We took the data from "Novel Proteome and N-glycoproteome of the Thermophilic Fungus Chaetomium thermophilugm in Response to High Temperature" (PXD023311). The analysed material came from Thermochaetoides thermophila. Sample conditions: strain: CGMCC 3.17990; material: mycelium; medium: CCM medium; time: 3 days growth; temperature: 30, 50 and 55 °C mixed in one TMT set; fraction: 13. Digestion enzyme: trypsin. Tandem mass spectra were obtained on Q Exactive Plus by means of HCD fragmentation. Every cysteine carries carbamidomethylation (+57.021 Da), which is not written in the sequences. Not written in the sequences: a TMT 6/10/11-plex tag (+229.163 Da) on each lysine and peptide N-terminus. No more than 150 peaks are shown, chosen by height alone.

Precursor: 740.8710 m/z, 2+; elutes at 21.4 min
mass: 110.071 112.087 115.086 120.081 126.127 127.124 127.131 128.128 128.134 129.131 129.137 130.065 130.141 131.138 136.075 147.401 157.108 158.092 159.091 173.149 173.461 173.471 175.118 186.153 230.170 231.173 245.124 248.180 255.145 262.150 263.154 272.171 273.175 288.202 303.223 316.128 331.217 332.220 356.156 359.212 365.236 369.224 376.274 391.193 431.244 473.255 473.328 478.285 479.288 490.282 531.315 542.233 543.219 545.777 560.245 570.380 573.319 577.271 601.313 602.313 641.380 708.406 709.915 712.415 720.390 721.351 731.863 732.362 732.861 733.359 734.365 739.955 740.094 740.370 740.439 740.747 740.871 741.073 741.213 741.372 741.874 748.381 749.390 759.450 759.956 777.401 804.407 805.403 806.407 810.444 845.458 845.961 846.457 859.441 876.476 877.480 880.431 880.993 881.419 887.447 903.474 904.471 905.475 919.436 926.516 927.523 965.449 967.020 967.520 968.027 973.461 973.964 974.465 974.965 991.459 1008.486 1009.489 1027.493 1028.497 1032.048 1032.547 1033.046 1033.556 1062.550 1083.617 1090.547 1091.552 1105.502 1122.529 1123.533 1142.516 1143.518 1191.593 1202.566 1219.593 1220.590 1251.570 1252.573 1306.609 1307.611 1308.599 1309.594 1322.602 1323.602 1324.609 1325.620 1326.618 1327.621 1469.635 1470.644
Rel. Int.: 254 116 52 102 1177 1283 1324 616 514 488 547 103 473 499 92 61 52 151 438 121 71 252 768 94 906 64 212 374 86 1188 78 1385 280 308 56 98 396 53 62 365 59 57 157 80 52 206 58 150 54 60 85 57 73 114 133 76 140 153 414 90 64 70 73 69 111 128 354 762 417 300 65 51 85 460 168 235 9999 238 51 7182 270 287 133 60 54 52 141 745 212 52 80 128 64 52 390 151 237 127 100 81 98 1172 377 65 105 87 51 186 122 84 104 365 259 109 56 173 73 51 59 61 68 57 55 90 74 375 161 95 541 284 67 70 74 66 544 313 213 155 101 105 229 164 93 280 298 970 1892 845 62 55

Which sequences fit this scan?
ENQFGVWESR 99%

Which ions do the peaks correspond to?
- y1, 175.118
- y2, 262.150
- y3, 391.193
- y4, 577.271
- y7, 880.431
- y8, 1008.486
- y9, 1122.529
- b1, 359.212
- b2, 473.255
- b3, 601.313
- b4, 748.381
- b5, 805.403
- b6, 904.471
- b7, 1090.547
- b8, 1219.593
- y1-H2O, 157.108
- y1-NH3, 158.092
- y2-NH3, 245.124
- y4-NH3, 560.245
- y8-NH3, 991.459
- y9-NH3, 1105.502
- b6-NH3, 887.447
- b8-NH3, 1202.566
- a1, 331.217
- a3, 573.319
- a4, 720.390
- a6, 876.476
- a7, 1062.550
- a8, 1191.593
- prec-H2O²⁺, 731.863
- prec-NH3²⁺, 732.362
- prec²⁺, 740.871
- int. WE, 316.128
- immonium R-NH3, 112.087
- immonium F, 120.081
- immonium W, 159.091
- tag ion, 230.170
- tag reporter, 126.127
- tag reporter, 127.124
- tag reporter, 127.131
- tag reporter, 128.128
- tag reporter, 128.134
- tag reporter, 129.131
- tag reporter, 129.137
- tag reporter, 130.141
- tag reporter, 131.138
- tag ion isotope, 231.173
- y2 isotope, 263.154
- a1 isotope, 332.220
- b3 isotope, 602.313
- prec-NH3²⁺ isotope, 732.861
- prec-NH3²⁺ 2nd isotope, 733.359
- prec²⁺ isotope, 741.372
- prec²⁺ 2nd isotope, 741.874
- b4 isotope, 749.390
- b5 isotope, 806.407
- a6 isotope, 877.480
- b6 isotope, 905.475
- y8 isotope, 1009.489
- b7 isotope, 1091.552
- y9 isotope, 1123.533
- b8 isotope, 1220.590

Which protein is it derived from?
Uncharacterized protein (CTHT_0019920, G0S371, Chaetomium thermophilum), residues 283 to 292.

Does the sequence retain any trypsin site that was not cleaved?
Count: 0.

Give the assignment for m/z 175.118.
The peak at m/z 175.118 is y1: the last residue (R), charge 1+.

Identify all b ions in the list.
b1, b2, b3, b4, b5, b6, b7 and b8.